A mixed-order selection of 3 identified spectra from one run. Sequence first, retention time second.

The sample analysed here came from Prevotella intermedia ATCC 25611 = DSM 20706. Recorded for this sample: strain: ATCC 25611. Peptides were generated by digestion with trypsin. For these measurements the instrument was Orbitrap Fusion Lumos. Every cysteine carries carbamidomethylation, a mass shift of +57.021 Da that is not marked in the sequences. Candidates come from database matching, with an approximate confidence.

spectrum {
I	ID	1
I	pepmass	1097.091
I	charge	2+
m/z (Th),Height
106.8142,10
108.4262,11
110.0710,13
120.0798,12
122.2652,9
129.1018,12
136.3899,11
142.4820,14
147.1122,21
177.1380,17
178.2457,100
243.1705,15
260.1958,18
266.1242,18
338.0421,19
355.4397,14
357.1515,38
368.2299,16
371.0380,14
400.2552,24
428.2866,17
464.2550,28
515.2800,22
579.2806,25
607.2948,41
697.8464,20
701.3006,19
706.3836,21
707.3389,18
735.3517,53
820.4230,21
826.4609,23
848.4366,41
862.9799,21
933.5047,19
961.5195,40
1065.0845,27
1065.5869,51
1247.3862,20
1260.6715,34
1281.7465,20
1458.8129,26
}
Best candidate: GNNAIHQLIDLALLQN(deam)GM(ox)LK
Estimated probability: 99%
Other contenders: none
Matched peaks:
mz,ion
110.0710,Imm-H
129.1018,y1-H2O
147.1122,y1
243.1705,y2-NH3
260.1958,y2
266.1242,int(HQ)
357.1515,b4
400.2552,y4-CH4SO
464.2550,y4
515.2800,y5-CH4SO
579.2806,y5
607.2948,b6
707.3389,y6
735.3517,b7
820.4230,y7
848.4366,b8
933.5047,y8
961.5195,b9
1065.0845,prec-CH4SO++
1065.5869,prec-CH4SO++ isotope
1260.6715,b12
1281.7465,y12-CH4SO
1458.8129,y13
Retention time: 53.0 min

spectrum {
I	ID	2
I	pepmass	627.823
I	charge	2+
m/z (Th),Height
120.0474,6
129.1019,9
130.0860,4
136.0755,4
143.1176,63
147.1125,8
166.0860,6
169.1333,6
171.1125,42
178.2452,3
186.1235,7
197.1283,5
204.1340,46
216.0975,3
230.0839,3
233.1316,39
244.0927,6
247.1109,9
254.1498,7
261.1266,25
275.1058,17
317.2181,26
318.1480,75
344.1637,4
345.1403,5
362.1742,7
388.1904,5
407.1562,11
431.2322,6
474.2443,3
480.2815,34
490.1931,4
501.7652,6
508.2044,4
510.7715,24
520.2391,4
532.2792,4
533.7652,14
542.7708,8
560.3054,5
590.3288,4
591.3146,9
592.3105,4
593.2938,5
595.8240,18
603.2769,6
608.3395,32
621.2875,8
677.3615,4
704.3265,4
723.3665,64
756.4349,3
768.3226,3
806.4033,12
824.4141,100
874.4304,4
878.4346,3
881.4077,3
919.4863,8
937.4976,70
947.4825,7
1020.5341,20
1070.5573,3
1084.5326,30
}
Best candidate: AVM(ox)LTN(deam)QYLGK
Estimated probability: 99%
Other contenders: none
Matched peaks:
mz,ion
129.1019,y1-H2O
130.0860,y1-NH3
136.0755,Imm-Y
143.1176,a2
147.1125,y1
171.1125,b2
186.1235,y2-H2O
204.1340,y2
216.0975,int(N(deam)Q-CO)
233.1316,int(M(ox)L-CO)
244.0927,int(N(deam)Q)
247.1109,int(VM(ox))
254.1498,b3-CH4SO
261.1266,int(M(ox)L)
317.2181,y3
318.1480,b3
344.1637,int(M(ox)LT-H2O)
345.1403,int(TN(deam)Q)
362.1742,int(M(ox)LT)
407.1562,int(N(deam)QY)
431.2322,b4
480.2815,y4
508.2044,int(TN(deam)QY)
510.7715,y9-CH4SO++
520.2391,int(N(deam)QYL)
532.2792,b5
533.7652,y9-H2O++
542.7708,y9++
560.3054,y10-CH4SO++
591.3146,y5-NH3
592.3105,y10++
595.8240,prec-CH4SO++
608.3395,y5
723.3665,y6
806.4033,y7-H2O
824.4141,y7
874.4304,b8-CH4SO
919.4863,y8-H2O
937.4976,y8
1020.5341,y9-CH4SO
1084.5326,y9
Retention time: 34.4 min

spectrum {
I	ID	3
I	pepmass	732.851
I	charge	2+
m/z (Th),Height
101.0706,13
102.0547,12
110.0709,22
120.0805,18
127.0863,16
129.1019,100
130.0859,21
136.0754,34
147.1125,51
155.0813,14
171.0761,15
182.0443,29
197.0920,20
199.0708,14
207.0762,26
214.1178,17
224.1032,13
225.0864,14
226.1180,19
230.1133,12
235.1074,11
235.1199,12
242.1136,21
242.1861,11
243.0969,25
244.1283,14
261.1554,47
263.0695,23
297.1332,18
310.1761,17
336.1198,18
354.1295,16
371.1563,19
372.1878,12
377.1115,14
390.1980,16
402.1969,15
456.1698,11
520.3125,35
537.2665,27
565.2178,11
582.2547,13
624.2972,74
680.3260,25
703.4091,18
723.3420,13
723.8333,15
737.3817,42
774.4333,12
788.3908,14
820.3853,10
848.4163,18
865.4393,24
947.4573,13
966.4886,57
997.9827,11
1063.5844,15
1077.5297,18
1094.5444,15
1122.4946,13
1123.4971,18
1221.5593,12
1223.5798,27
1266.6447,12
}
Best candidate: (+26)-QSEQTQLSFENK
Estimated probability: 90%
Other contenders: none
Matched peaks:
mz,ion
101.0706,Imm-Q
102.0547,Imm-E
120.0805,Imm-F
127.0863,a1
129.1019,y1-H2O
130.0859,y1-NH3
147.1125,y1
155.0813,b1
214.1178,a2
224.1032,b2-H2O
225.0864,b2-NH3
230.1133,int(QT)
235.1074,int(SF)
242.1136,b2
244.1283,y2-NH3
261.1554,y2
354.1295,b3-NH3
371.1563,b3
372.1878,y3-H2O
390.1980,y3
537.2665,y4
582.2547,b5-H2O
624.2972,y5
737.3817,y6
848.4163,y7-NH3
865.4393,y7
966.4886,y8
1077.5297,y9-NH3
1094.5444,y9
1223.5798,y10
Retention time: 32.4 min